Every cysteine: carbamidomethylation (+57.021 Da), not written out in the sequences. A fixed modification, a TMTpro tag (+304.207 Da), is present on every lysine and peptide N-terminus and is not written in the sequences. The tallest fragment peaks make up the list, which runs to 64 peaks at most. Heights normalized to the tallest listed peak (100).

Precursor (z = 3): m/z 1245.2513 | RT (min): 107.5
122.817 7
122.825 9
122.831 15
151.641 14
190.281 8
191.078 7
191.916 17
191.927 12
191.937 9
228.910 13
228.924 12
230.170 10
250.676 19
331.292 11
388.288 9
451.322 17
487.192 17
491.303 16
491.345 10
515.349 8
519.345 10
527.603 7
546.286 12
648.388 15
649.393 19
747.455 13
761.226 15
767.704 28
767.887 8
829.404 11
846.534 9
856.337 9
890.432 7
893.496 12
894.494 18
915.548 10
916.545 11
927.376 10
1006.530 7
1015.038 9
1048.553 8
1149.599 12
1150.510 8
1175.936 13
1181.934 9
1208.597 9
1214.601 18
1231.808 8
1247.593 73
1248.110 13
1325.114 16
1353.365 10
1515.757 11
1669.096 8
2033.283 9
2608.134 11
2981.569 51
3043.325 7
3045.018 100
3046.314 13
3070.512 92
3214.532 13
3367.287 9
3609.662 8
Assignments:
451.322  y1 +K
893.496  y5
519.345  b2 +TL
648.388  b3 +E
747.455  b4 +V
846.534  b5 +V
1150.510  b19 2+
546.286  y7-NH3 2+
915.548  b6-H3PO4
2608.134  b21-H2O
491.345  a2
916.545  b6-H3PO4 13C
Match: TLEVVS(ph)PSQSVTGSAGHT(ph)PYYQSPTDEK
Confidence: less likely, 15%
Also possible: TLEVVS(ph)PSQSVTGSAGHTPYYQS(ph)PTDEK [less likely, 15%]; TLEVVS(ph)PS(ph)QSVTGSAGHTPYYQSPTDEK [less likely, 10%]; TLEVVS(ph)PSQS(ph)VTGSAGHTPYYQSPTDEK [less likely, 5%]; something unlisted [about even, 55%]
Positional isomers that this scan does not fully resolve.

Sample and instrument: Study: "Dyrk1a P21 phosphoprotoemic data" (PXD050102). Material from Mus musculus was analysed. Sample details: material: whole brain; time: postnatal day 21; extract: phosphopeptide immunoaffinity enrichment. Protein digestion was performed with trypsin. Recorded with HCD fragmentation (instrument: Orbitrap Fusion).